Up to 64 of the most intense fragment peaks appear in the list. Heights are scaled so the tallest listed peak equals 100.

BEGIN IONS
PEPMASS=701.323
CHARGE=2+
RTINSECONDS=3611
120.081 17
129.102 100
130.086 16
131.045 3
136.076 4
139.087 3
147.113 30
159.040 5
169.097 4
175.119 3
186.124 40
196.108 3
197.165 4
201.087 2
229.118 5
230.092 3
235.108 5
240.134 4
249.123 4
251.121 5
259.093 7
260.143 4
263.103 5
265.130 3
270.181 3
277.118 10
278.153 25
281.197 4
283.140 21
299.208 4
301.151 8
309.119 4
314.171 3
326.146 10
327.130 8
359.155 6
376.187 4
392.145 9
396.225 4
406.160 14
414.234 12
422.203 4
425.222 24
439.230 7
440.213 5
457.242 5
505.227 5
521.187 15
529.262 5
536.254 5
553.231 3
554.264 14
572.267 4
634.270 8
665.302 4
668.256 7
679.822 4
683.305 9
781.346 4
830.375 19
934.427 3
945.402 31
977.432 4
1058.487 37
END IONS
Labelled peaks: 120.081 is imm F, 129.102 is y1-H2O, 130.086 is y1-NH3, 131.045 is a1, 147.113 is y1, 159.040 is b1, 186.124 is int. GK, 229.118 is int. LD, 235.108 is int. DF-CO, 249.123 is int. FE-CO, 259.093 is int. EE, 260.143 is y2-H2O, 263.103 is int. DF, 277.118 is int. FE, 278.153 is y2, 299.208 is int. GKL, 326.146 is b3-H2O, 327.130 is b3-NH3, 376.187 is int. LDF, 392.145 is int. DFE, 406.160 is int. FEE, 414.234 is int. GKLD, 425.222 is y3, 439.230 is b4-H2O, 440.213 is b4-NH3, 457.242 is b4, 505.227 is int. LDFE, 521.187 is int. DFEE, 536.254 is y4-H2O, 553.231 is int. FEEF, 554.264 is y4, 572.267 is b5, 665.302 is y5-H2O, 683.305 is y5, 830.375 is y6, 945.402 is y7, 1058.487 is y8
Best hit: [+43.0058]-DGKLDFEEFMK
Reliability: 0.99
Modifications: carbamylation on the N-terminus
Explained intensity: 80%
Bond coverage: 9 of 10
Protein match: Mitochondrial adenyl nucleotide antiporter SLC25A24 (SLC25A24, Q6NUK1)
Protein's organism: Homo sapiens
Residues whose order the peaks leave open: G2-K3

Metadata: This sample is of Homo sapiens origin. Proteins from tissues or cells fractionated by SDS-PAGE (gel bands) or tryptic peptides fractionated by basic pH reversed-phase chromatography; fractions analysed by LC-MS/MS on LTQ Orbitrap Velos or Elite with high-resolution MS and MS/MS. The sample: clinical group: histologically normal; time: adult; material: monocytes; extract: basic reversed-phase peptide fractionation; method: basic reversed-phase fractionation, LTQ Orbitrap Elite; fraction: 07. Digestion of the proteins employed trypsin. Fragmentation = HCD.